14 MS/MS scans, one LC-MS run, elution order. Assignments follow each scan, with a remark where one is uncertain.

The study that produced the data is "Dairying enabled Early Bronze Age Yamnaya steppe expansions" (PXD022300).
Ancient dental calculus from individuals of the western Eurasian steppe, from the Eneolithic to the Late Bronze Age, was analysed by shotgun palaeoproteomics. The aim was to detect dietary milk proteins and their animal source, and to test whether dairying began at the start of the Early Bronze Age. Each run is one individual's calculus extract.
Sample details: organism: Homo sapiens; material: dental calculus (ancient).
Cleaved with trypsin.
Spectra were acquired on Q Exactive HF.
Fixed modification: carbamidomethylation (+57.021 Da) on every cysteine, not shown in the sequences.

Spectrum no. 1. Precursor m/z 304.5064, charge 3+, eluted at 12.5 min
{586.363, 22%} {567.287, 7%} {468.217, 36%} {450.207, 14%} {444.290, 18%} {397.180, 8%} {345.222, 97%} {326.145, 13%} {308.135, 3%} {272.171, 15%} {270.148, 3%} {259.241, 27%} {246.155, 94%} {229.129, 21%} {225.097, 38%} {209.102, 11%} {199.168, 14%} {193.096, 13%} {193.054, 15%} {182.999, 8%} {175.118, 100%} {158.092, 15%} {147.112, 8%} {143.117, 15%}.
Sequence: TSHAAVVAR
Chance of being right: 0.99
PTMs: none
Fragment annotation:
158.092 → y1-17
175.118 → y1
209.102 → internal-HA
225.097 → internal-SH
229.129 → y2-17
246.155 → y2
308.135 → b3-18
326.145 → b3
345.222 → y3
397.180 → b4
444.290 → y4
450.207 → b5-18
468.217 → b5
567.287 → b6
586.363 → y6

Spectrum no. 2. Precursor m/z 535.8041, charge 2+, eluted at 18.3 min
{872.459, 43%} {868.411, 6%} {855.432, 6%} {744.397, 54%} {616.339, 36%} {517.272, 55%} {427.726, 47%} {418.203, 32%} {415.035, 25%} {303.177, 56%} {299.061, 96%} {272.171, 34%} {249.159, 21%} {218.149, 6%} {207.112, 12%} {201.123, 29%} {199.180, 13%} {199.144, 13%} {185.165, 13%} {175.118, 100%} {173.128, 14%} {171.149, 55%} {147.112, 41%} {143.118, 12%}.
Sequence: VVQQVVDAGR
Chance of being right: 0.99
PTMs: none
Fragment annotation:
171.149 → a2
175.118 → y1
199.144 → b2
303.177 → y3
418.203 → y4
427.726 → y8-18^2
517.272 → y5
616.339 → y6
744.397 → y7
855.432 → y8-17
872.459 → y8

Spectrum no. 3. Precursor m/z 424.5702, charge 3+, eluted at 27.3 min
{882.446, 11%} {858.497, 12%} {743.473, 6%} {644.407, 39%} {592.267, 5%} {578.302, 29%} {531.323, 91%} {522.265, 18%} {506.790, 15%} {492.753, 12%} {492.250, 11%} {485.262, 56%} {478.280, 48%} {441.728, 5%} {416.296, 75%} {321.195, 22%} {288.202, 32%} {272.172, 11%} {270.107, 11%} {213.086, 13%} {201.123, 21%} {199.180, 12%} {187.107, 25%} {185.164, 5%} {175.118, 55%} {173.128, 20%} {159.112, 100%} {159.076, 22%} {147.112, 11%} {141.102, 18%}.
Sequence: GTTGPDVIDIRK
Chance of being right: 0.99
PTMs: none
Fragment annotation:
147.112 → y1
159.076 → b2
270.107 → internal-GPD
416.296 → y3
478.280 → y8^2
506.790 → y9^2
531.323 → y4
644.407 → y5
743.473 → y6
858.497 → y7

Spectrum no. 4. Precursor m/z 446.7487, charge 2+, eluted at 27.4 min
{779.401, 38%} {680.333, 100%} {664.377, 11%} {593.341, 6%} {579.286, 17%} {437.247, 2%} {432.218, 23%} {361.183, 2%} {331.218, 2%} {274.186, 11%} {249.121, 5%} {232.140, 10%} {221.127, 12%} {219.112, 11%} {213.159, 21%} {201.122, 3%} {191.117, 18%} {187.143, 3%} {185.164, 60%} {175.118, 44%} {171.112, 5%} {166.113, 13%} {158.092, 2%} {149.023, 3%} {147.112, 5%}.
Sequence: LVTFAEGR
Chance of being right: 0.99
PTMs: none
Fragment annotation:
158.092 → y1-17
175.118 → y1
185.164 → a2
191.117 → internal-FA-28
201.122 → internal-VT
213.159 → b2
219.112 → internal-FA
221.127 → internal-TF-28
232.140 → y2
249.121 → internal-TF
361.183 → y3
432.218 → y4
579.286 → y5
680.333 → y6
779.401 → y7

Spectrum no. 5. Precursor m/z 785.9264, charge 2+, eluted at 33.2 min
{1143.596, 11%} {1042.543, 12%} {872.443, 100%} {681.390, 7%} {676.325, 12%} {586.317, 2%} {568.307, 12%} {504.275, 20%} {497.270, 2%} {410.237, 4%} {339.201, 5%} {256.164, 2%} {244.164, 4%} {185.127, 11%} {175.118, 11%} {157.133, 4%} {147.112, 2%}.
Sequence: ALATATGIPVGDTQAGK
Chance of being right: 0.99
PTMs: none
Fragment annotation:
147.112 → y1
157.133 → a2
185.127 → b2
256.164 → b3
339.201 → b4-18
410.237 → b5-18
504.275 → y5
568.307 → b7-18
586.317 → b7
676.325 → y7
681.390 → b8-18
872.443 → y9
1042.543 → y11
1143.596 → y12

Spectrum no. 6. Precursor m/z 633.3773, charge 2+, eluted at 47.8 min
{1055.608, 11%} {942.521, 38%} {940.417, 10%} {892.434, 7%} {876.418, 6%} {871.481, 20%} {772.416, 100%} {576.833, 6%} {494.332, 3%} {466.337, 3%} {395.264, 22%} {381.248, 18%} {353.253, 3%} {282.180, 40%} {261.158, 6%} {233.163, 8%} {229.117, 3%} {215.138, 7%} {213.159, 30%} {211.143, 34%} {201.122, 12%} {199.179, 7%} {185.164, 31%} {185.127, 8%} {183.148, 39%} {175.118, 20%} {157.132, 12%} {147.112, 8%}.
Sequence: LPIAVPSNVEVK
Chance of being right: 0.99
PTMs: none
Fragment annotation:
147.112 → y1
157.132 → internal-IA-28
183.148 → a2
185.127 → internal-IA
201.122 → internal-VE-28
211.143 → b2
229.117 → internal-VE
282.180 → internal-PIA
381.248 → internal-PIAV
395.264 → b4
466.337 → a5
494.332 → b5
576.833 → y11^2
772.416 → y7
871.481 → y8
942.521 → y9
1055.608 → y10

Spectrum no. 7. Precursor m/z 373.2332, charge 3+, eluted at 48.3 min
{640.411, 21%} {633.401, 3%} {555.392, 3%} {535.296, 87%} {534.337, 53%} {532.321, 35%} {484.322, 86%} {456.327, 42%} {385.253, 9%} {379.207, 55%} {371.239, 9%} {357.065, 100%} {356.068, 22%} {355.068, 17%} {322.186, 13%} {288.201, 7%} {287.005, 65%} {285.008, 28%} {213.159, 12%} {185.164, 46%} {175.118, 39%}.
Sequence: RLTLVGVGFR
Chance of being right: 0.99
PTMs: none
Fragment annotation:
175.118 → y1
185.164 → internal-LV-28
213.159 → internal-LV
322.186 → y2
371.239 → b3
379.207 → y3
456.327 → a4
484.322 → b4
535.296 → y5
640.411 → b6

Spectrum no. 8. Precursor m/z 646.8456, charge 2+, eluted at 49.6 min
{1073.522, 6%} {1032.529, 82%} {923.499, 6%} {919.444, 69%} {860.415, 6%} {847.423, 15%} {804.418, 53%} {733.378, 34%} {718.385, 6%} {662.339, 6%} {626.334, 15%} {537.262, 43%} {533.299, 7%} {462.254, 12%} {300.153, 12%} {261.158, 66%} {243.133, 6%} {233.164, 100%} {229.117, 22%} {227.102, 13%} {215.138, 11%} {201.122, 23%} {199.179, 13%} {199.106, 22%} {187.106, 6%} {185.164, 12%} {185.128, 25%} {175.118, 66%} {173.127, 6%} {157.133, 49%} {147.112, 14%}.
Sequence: FLLDAAETTVGR
Chance of being right: 0.99
PTMs: none
Fragment annotation:
173.127 → internal-TV-28
175.118 → y1
201.122 → internal-TV
229.117 → internal-LD
233.164 → a2
261.158 → b2
300.153 → internal-LDA
533.299 → y5
662.339 → y6
733.378 → y7
804.418 → y8
919.444 → y9
1032.529 → y10

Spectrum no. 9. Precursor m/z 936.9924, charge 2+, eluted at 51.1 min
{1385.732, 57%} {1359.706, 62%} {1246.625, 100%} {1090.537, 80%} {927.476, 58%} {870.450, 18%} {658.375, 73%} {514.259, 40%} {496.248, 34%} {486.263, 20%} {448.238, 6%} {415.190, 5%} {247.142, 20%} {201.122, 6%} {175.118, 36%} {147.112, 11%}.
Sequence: AGGATGVIGVYGPDPIAETK
Chance of being right: 0.90
PTMs: none
Fragment annotation:
147.112 → y1
415.190 → b6
448.238 → y4
486.263 → a7
496.248 → b7-18
514.259 → b7
658.375 → y6
870.450 → y8
927.476 → y9
1090.537 → y10
1246.625 → y12
1359.706 → y13

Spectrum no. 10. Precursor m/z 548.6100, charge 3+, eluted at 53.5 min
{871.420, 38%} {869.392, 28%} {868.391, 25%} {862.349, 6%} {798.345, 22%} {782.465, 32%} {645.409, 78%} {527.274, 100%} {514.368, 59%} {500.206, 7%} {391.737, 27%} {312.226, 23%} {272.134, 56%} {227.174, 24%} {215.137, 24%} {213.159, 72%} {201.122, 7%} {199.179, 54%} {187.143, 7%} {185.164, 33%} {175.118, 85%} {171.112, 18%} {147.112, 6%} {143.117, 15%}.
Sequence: RDGWM[+15.9949]AEHMLILR
Chance of being right: 0.90
PTMs: oxidation on M5
Fragment annotation:
175.118 → y1
199.179 → internal-LI-28
227.174 → internal-LI
272.134 → b2
391.737 → y6^2
500.206 → b8^2
514.368 → y4
527.274 → parent-64^3
645.409 → y5
782.465 → y6
798.345 → b7-64
862.349 → b7

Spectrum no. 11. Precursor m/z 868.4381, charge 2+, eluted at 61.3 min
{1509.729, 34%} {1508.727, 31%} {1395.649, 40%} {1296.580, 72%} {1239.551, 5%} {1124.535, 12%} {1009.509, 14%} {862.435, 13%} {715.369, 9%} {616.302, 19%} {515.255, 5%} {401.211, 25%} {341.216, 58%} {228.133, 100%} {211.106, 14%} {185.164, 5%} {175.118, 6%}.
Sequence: VQLVGDDFFVTNPER
Chance of being right: 0.50
Close rivals: VQIVGDDFFVTNPER (0.50)
Fragment annotation for the first candidate:
175.118 → y1
211.106 → b2-17
228.133 → b2
341.216 → b3
401.211 → y3
515.255 → y4
616.302 → y5
715.369 → y6
862.435 → y7
1009.509 → y8
1124.535 → y9
1239.551 → y10
1296.580 → y11
1395.649 → y12
1508.727 → y13
1509.729 → y13 iso1

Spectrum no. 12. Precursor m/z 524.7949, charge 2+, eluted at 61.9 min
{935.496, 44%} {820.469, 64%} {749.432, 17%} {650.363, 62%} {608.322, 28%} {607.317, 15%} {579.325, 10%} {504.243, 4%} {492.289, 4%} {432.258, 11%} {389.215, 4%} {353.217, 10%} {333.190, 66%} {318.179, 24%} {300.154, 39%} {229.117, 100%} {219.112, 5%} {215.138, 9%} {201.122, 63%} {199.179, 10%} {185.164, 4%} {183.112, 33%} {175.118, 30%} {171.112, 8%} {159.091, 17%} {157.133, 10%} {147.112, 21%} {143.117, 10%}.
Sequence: LDAVAFVWK
Chance of being right: 0.99
PTMs: none
Fragment annotation:
143.117 → internal-AV-28
147.112 → y1
159.091 → imm. W
171.112 → internal-AV
201.122 → a2
219.112 → internal-AF
229.117 → b2
300.154 → b3
318.179 → internal-VAF
333.190 → y2
389.215 → internal-AVAF
432.258 → y3
579.325 → y4
650.363 → y5
749.432 → y6
820.469 → y7
935.496 → y8

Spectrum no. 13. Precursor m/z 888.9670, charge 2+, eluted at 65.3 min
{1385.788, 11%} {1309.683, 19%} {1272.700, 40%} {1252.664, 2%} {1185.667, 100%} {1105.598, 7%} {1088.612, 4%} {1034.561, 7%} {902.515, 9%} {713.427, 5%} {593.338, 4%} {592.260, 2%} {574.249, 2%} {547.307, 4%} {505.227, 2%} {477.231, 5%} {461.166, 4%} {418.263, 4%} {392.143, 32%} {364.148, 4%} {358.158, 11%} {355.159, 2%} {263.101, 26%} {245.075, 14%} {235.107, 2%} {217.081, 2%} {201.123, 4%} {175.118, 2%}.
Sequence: FDELSPSVELLETGIK
Chance of being right: 0.99
PTMs: none
Fragment annotation:
201.123 → internal-LS
217.081 → internal-DE-28
235.107 → a2
245.075 → internal-DE
263.101 → b2
358.158 → internal-DEL
364.148 → a3
392.143 → b3
418.263 → y4
477.231 → a4
505.227 → b4
547.307 → y5
574.249 → b5-18
592.260 → b5
593.338 → y11^2
902.515 → y8
1088.612 → y10
1185.667 → y11
1272.700 → y12
1385.788 → y13

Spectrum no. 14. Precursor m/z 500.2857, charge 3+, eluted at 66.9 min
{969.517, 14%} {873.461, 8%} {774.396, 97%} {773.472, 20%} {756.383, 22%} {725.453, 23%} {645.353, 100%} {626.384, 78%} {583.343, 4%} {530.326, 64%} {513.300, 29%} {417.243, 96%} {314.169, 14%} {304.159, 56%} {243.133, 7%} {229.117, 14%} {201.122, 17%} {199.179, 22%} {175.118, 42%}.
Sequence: AKLEALVEDLIER
Chance of being right: 0.99
PTMs: none
Fragment annotation:
175.118 → y1
201.122 → internal-VE-28
229.117 → internal-VE
243.133 → internal-LE
304.159 → y2
314.169 → internal-LEA
417.243 → y3
513.300 → b5
530.326 → y4
626.384 → b6
645.353 → y5
725.453 → b7
756.383 → y6-18
774.396 → y6
873.461 → y7
969.517 → b9